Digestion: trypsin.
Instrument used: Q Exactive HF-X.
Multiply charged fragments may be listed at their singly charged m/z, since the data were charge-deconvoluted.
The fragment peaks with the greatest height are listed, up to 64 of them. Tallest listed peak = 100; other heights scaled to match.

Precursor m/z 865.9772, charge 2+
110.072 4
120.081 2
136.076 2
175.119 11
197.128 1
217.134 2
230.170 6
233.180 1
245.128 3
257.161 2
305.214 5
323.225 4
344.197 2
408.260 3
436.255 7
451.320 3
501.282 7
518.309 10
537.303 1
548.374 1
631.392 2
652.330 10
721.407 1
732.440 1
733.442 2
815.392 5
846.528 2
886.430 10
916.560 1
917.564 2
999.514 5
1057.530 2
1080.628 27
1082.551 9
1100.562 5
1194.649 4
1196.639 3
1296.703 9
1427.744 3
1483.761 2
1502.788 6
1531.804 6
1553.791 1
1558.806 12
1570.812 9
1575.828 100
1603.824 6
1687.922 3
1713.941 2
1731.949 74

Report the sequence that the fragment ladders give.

From precursor m/z 865.9772 and charge 2+, the neutral mass comes to 1729.940 Da.

Reading from the C-terminal end, the y series starts at water plus a proton (19.018):
y1 175.119: +156.101 = R
y(n) 518.309: +343.190 = residues left unassigned
y(n) 631.392: +113.083 = L/I
y(n) 732.440: +101.048 = T
y(n) 916.560: +184.120 = a gap (could be A + L/I, in either order)
y(n) 1194.649: +278.089 = a gap (could be D + Y, or F + M, or M + M(+15.99), in either order)
The whole peptide (MH+) lies 536.30 above the last y ion, matching a gap (could be M + T, after taking off the terminal +304.21, in either order)

Here is the b series, read from the N-terminus and starting from a proton (1.007):
b1 436.255: +435.248 = M with the terminal +304.21
b2 537.303: +101.048 = T
b3 652.330: +115.027 = D
b4 815.392: +163.062 = Y
b5 886.430: +71.038 = A
b6 999.514: +113.084 = L/I
b7 1100.562: +101.048 = T

So far the sequence reads (+304.21)-MTDYALTL<gap 343.190>R, with masses in place of the unread parts. Each L may be isoleucine.

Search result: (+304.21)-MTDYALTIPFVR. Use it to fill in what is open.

- PFV: calculated 343.190, observed 343.190
The whole peptide comes to 1729.940 Da, against 1729.940 measured.

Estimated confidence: secure, 99%
Peak assignments: 120.081 imm. F, 136.076 imm. Y, 175.119 y1+, 257.161 y2-NH3+, 305.214 intact tag, 344.197 int(PFV), 408.260 a1+, 436.255 b1+, 501.282 y4-NH3+, 518.309 y4+, 537.303 b2+, 631.392 y5+, 652.330 b3+, 732.440 y6+, 815.392 b4+, 886.430 b5+, 916.560 y8+, 999.514 b6+, 1082.551 b7-H2O+, 1100.562 b7+, 1194.649 y10+